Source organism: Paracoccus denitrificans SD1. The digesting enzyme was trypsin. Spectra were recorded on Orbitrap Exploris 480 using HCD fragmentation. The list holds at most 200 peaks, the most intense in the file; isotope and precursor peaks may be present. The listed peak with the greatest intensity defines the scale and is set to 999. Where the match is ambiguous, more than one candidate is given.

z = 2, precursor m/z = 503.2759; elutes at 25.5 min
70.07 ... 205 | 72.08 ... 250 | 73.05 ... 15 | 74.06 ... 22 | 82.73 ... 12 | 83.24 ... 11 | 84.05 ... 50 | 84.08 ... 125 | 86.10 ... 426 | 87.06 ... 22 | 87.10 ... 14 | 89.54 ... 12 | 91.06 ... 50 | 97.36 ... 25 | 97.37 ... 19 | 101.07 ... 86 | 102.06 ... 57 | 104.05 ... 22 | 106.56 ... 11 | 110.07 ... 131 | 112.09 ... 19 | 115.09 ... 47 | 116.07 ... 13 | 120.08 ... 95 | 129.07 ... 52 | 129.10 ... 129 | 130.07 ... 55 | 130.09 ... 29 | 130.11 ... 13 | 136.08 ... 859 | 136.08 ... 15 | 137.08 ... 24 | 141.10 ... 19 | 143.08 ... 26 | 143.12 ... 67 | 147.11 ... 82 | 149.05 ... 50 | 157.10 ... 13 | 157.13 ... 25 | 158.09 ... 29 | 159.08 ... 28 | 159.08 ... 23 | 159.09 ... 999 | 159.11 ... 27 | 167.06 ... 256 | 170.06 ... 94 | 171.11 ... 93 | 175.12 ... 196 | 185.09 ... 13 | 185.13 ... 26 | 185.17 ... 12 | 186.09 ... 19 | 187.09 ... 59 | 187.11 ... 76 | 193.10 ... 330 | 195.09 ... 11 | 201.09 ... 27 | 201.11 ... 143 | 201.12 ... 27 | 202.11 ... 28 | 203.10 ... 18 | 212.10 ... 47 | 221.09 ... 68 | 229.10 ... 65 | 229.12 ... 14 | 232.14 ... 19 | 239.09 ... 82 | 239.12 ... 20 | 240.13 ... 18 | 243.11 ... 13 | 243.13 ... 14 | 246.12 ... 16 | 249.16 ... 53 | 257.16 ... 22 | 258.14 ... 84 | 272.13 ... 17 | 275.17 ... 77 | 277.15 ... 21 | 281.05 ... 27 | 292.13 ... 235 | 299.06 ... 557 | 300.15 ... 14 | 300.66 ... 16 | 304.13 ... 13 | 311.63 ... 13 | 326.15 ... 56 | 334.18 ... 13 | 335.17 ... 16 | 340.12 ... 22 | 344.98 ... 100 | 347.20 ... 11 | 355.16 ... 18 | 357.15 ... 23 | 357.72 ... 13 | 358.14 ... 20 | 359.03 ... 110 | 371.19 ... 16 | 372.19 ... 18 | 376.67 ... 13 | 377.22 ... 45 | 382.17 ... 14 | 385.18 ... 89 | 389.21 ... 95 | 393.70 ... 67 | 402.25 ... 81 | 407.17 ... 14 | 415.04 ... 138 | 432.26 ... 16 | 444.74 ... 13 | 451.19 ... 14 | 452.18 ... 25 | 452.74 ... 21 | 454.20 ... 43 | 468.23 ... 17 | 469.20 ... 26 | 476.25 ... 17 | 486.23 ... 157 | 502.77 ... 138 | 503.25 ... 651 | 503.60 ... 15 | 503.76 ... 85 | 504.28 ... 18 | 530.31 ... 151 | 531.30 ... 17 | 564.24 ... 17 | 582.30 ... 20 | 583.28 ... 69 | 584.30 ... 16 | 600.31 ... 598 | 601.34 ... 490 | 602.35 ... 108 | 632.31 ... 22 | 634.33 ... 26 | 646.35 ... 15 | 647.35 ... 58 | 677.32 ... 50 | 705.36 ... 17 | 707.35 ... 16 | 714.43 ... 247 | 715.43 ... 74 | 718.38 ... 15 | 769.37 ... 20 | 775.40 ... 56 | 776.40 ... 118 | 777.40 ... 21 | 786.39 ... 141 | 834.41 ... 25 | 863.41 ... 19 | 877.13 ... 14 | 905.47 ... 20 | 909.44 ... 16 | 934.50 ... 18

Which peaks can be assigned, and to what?
y1+ 175.12
y3+ 402.25
y4+ 530.31
y5+ 601.34
y6+ 714.43
y6++ 357.72
b2+ 129.07
b3+ 292.13
b5+ 476.25
y1-NH3+ 158.09
y2-NH3+ 257.16
a2+ 101.07
int. GYL 334.18
V immonium 72.08
Q-NH3 immonium 84.05
L/I immonium 86.10
R-NH3 immonium 112.09
Y immonium 136.08
L/I immonium iso1 87.10
Y immonium iso1 137.08
y5+ iso1 602.35
y6+ iso1 715.43

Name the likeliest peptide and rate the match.
- AGYLAQQVR: confident, 99%

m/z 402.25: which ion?
That peak, m/z 402.25, is y3+: the last 3 residues (QVR), charge 1+.